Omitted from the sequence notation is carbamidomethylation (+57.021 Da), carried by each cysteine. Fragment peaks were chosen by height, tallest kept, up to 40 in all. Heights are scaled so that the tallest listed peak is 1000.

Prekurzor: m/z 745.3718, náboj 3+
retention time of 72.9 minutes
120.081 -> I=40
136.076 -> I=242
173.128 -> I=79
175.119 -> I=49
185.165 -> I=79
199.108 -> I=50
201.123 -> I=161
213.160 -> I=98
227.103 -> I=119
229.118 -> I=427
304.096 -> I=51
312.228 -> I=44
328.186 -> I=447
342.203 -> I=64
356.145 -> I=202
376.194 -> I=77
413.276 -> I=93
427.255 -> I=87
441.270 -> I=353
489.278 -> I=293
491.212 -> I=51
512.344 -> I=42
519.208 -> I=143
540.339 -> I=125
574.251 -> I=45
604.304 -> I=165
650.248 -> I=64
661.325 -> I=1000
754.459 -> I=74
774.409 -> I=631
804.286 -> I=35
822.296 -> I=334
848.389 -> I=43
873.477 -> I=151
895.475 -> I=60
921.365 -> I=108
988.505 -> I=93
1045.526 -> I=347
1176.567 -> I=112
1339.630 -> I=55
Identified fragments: 175.119 y1; 376.194 y3; 489.278 y4; 604.304 y5; 661.325 y6; 774.409 y7; 873.477 y8; 988.505 y9; 1045.526 y10; 1176.567 y11; 1339.630 y12; 229.118 b2; 328.186 b3; 441.270 b4; 540.339 b5; 895.475 b8; 201.123 a2; 413.276 a4; 512.344 a5; 185.165 int VI-CO; 199.108 int PE-CO; 213.160 int VI; 227.103 int PE; 304.096 int MGD; 312.228 int VIV; 342.203 int EVI; 356.145 int PEE; 519.208 int PEEY; 650.248 int PEEYM; 136.076 immonium Y
Candidate: VEVIVPEEYMGDVIGDINSR [0.99]
Modifications: none
Chemical formula: C97H156N24O34S
Intensity explained: 87%
Backbone bonds with an ion: 15 of 19
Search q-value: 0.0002
Residues whose order the peaks leave open: V1-E2, P6-E8, N18-S19

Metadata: Digestion was done with trypsin. The instrument in this experiment was Orbitrap Exploris 480; ions were fragmented by HCD.